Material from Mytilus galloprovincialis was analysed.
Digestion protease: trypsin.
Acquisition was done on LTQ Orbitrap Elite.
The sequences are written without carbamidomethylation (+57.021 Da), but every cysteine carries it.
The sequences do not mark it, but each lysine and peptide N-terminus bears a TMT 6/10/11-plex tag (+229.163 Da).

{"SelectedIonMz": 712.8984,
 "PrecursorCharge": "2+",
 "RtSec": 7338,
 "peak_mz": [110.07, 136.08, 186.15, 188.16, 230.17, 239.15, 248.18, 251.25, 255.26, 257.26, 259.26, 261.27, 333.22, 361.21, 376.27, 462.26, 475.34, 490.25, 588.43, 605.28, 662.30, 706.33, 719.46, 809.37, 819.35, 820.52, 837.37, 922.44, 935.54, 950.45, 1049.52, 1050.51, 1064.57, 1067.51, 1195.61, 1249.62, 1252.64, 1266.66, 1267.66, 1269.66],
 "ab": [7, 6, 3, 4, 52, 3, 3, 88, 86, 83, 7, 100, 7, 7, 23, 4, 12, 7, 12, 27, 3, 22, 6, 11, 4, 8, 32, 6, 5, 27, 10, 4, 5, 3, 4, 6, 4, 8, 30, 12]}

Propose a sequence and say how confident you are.
* MEDTMLVK, confident

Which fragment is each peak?
  230.17 intact tag
  333.22 a1
  361.21 b1
  376.27 y1
  462.26 a2
  475.34 y2
  490.25 b2
  588.43 y3
  605.28 b3
  706.33 b4
  719.46 y4
  809.37 a5
  820.52 y5
  837.37 b5
  935.54 y6
  950.45 b6
  1049.52 b7